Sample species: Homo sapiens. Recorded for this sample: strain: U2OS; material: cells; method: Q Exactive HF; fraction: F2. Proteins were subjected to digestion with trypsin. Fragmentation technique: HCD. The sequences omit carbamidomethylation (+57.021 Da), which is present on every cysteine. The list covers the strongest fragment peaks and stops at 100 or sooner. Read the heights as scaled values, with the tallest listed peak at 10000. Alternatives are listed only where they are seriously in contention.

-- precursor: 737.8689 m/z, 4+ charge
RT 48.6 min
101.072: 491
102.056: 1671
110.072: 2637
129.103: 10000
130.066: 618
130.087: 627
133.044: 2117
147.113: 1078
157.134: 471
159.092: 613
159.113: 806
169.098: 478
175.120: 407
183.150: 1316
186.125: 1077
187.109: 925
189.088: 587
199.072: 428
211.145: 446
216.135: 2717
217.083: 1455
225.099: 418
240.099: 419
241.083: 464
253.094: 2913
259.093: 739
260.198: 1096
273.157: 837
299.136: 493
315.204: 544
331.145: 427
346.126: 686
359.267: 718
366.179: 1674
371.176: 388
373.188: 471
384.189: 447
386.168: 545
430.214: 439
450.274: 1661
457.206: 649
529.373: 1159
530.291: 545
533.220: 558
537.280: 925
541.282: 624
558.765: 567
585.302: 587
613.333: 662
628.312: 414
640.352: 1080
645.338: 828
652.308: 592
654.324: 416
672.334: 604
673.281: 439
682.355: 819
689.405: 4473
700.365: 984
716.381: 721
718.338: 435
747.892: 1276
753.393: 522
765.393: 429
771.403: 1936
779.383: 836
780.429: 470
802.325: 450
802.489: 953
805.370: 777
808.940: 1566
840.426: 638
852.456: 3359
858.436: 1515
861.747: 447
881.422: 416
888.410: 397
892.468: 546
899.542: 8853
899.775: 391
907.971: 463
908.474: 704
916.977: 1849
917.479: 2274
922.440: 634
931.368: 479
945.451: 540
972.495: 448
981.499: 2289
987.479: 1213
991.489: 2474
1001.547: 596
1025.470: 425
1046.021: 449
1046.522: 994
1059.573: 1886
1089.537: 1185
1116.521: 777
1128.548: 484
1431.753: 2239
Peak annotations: y1 +K = 147.11 | y2 +I = 260.20 | y3 +V = 359.27 | y5 +GL = 529.37 | y6 +C = 689.41 | y7 +I = 802.49 | y8 +P = 899.54 | y8^2 = 450.27 | y9 +C = 1059.57 | y9^2 = 530.29 | y12 +PFQ = 1431.75 | y12^2 = 716.38 | y13^2 +K = 780.43 | y14^2 +G = 808.94 | y15^2 +S = 852.46 | y16^2 +E = 916.98 | y17^2 +E = 981.50 | y18^2 +E = 1046.02 | y19^2 +S = 1089.54 | y21^3 +SA = 779.38 | b2 +VS = 187.11 | b3 +K = 315.20 | b6 +PSN = 613.33 | b7 +S = 700.37 | b8 +A = 771.40 | b9 +S = 858.44 | b10 +E = 987.48 | b11 +E = 1116.52 | b11^2 = 558.77 | b17^2 = 881.42 | b18^2 +Q = 945.45 | b19^2 +C = 1025.47 | y1-H2O = 129.10 | y1-NH3 = 130.09 | y16-H2O^2 = 907.97 | y17-H2O^2 = 972.50 | b2-H2O = 169.10 | b7-H2O = 682.36 | b8-H2O = 753.39 | b9-H2O = 840.43 | a2 = 159.11 | internal PI-CO = 183.15 | internal GK = 186.13 | internal SE-CO = 189.09 | internal SE-H2O = 199.07 | internal PI = 211.15 | internal SK = 216.14 | internal SE = 217.08 | internal EE-H2O = 241.08 | internal EE = 259.09 | internal SGK = 273.16 | internal PSN = 299.14 | internal ICG = 331.15 | internal SEE = 346.13 | internal CPI = 371.18 | internal PFQ = 373.19 | internal PSNS = 386.17 | internal CGLV = 430.21 | internal PSNSA = 457.21 | internal PFQC = 533.22 | internal PICGL = 541.28 | internal PICGLV = 640.35 | imm Q = 101.07 | imm E = 102.06 | imm C(cam) = 133.04 | y16-H2O^2 13C = 908.47 | y16^2 13C = 917.48 | y18^2 13C = 1046.52
Top candidate: VSKPSNSASEEESGKPFQCPICGLVIK (almost certain)
Modifications: only the fixed ones
Chemical formula: C126H206N34O43S2
Theoretical neutral mass: 2947.4419 Da
Cleavages seen: 21 of 26
Protein match: Zinc finger protein 827 (ZNF827, Q17R98)
Protein positions: 358-384
Observed mass: 2947.446 Da
Residues whose order the peaks leave open: V1-S2, P4-N6, P16-F17, G23-L24